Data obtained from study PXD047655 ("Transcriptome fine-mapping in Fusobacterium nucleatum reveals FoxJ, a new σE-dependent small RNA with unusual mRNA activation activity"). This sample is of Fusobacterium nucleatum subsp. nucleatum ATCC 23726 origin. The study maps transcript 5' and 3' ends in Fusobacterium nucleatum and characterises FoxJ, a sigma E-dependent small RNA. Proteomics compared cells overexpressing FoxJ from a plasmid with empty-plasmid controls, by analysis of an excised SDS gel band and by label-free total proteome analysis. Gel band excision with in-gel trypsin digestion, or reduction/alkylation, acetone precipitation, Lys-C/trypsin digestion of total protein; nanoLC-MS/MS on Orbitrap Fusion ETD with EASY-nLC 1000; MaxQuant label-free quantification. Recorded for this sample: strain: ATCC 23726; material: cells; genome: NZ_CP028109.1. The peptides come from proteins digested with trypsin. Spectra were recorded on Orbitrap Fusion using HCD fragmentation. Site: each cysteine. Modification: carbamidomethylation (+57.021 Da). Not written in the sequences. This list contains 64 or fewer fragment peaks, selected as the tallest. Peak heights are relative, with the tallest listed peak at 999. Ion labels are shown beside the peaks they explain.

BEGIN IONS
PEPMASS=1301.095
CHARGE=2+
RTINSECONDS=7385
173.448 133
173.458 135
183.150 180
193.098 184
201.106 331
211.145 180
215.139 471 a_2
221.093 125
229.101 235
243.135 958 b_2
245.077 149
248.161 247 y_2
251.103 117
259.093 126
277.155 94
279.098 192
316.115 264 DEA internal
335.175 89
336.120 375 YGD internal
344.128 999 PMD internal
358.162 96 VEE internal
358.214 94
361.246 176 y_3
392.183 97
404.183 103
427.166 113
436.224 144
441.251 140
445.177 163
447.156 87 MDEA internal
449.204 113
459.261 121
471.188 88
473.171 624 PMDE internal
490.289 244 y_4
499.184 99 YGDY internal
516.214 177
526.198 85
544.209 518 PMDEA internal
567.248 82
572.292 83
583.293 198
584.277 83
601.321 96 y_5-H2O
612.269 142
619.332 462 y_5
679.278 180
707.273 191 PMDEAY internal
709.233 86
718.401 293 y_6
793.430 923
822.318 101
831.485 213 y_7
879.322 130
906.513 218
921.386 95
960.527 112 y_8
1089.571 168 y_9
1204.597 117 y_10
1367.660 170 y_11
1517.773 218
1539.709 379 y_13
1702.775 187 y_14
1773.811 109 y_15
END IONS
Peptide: IEIPMDEAYGDYDEELVEELTK [near certain]
Intensity explained: 55%
Bonds covered: 14 of 21
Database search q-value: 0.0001
Protein: Peptidyl-prolyl cis-trans isomerase (slyD, D5RCP9)
Taxon: Fusobacterium nucleatum
Observed mass: 2600.175 Da